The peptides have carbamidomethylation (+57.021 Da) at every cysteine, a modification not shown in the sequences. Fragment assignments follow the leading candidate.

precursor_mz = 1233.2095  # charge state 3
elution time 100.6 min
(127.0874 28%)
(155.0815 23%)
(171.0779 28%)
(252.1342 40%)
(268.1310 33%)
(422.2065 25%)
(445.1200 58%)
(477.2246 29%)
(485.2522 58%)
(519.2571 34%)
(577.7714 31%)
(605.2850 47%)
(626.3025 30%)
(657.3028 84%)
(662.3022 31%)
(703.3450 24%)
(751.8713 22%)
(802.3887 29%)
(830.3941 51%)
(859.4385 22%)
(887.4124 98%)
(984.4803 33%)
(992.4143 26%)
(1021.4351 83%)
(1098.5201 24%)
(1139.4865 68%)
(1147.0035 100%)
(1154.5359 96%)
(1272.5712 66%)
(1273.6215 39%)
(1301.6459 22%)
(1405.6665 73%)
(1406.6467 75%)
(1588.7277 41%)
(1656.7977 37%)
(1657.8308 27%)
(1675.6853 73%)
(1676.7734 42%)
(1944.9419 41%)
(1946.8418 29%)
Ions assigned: 485.25: y(3), 657.30: y(5), 992.41: y(8), 1139.49: y(9), 1675.69: y(15), 1021.44: y(19)++, 1147.00: y(22)++, 1272.57: y(25)++, 155.08: b(2), 477.22: b(5), 605.29: b(6), 662.30: b(7), 830.39: b(9), 887.41: b(10), 984.48: b(11), 1154.54: b(13), 577.77: b(13)++, 626.30: b(14)++, 1405.67: b(16), 703.35: b(16)++, 751.87: b(17)++, 1656.80: b(19), 127.09: a(2), 802.39: a(9), 171.08: internal P[Oxidation]G, 252.13: internal GPP, 268.13: internal GPP[Oxidation], 422.21: internal P[Oxidation]GPPG, 519.26: internal PP[Oxidation]GPPG, 1406.65: b(16) iso1
Peptide: GPQGHQGPAGPP[Oxidation]GPPGPPGPP[Oxidation]GVSGGGYDFGYDGDFYR 35%

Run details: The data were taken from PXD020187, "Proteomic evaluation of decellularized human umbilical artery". Species sampled: Homo sapiens. Recorded for this sample: material: umbilical artery; treatment: decellularized (CHAPS then SDS detergent). Enzyme used for proteolysis: trypsin. Recorded with HCD fragmentation (instrument: LTQ).